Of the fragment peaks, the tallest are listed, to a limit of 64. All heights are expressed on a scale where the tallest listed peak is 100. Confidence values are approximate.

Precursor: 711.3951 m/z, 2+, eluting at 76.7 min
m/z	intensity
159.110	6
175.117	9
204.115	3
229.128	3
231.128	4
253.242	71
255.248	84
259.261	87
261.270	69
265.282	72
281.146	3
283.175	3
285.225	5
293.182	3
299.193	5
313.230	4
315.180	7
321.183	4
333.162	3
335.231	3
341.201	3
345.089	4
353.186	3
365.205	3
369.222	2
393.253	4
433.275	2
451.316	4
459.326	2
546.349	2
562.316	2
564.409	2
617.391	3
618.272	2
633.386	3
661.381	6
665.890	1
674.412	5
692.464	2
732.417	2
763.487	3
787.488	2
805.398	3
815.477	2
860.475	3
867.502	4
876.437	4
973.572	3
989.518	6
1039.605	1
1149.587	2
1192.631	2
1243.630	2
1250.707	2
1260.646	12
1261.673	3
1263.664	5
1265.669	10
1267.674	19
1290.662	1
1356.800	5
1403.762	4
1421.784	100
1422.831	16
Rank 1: (+304.21)-QLAGLNC(+57.02)SVR (fairly confident, 90%)
Modified residues: a TMTpro tag on the N-terminus and carbamidomethylation on C7; Mass error: -1.7 ppm; Cleavages seen: 6 of 9; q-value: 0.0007; Neutral mass: 1420.776 Da; Residues the ladder does not order: N6-V9
Fragment matches: y1 at 175.117; y7 at 805.398; y8 at 876.437; y9 at 989.518; b1 at 433.275; b2 at 546.349; b3 at 617.391; b4 at 674.412; b5 at 787.488; y5-NH3 at 618.272; prec at 1421.784

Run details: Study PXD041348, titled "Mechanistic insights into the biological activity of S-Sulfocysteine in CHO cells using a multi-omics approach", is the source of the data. The biological source of the sample is Cricetulus griseus. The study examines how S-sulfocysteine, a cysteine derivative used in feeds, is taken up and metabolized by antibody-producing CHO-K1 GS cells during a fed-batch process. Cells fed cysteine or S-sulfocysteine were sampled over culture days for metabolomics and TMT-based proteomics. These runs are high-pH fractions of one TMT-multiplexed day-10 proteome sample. Sample details: run type: fraction series; strain: CHO-K1 GS; material: cells; extract: tryptic peptides, high pH reversed-phase fraction; fraction: fraction 3. Digestion: trypsin. Mass spectrometer: timsTOF Pro.